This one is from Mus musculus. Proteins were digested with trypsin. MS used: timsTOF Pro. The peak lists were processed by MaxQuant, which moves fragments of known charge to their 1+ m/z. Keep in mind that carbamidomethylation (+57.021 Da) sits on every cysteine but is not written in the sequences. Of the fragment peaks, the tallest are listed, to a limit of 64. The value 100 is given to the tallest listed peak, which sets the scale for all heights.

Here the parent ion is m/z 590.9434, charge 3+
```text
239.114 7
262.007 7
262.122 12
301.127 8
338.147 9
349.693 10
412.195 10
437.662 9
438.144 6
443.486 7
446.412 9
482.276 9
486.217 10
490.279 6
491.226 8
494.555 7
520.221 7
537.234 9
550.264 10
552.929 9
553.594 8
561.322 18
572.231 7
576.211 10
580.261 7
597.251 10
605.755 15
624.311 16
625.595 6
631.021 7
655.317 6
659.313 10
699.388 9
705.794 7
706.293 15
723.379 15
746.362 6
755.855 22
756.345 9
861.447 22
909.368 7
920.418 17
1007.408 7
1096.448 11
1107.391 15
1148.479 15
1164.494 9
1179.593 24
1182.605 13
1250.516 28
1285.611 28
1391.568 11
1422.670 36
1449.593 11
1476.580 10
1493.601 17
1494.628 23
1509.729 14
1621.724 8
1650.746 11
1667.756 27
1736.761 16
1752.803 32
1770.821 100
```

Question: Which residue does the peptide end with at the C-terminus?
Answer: Lysine [K].

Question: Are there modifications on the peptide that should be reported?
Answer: No reportable modification.

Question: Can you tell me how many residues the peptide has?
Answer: The peptide has 15 residues.

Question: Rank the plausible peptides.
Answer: NFSHGTHEYHAETIK
Assignment confidence: secure
Close rivals: none in contention

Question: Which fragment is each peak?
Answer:
y4 490.28
y5 561.32
y6++ 349.69
y7 861.45
y11 1285.61
y12 1422.67
y13 1509.73
y14+++ 552.93
b2 262.12
b4 486.22
b9++ 537.23
b10++ 605.76
b12++ 705.79
y13-H2O++ 746.36
b10-NH3++ 597.25
b13-H2O 1493.60
b13-NH3 1494.63
p 1770.82
int(HAE) 338.15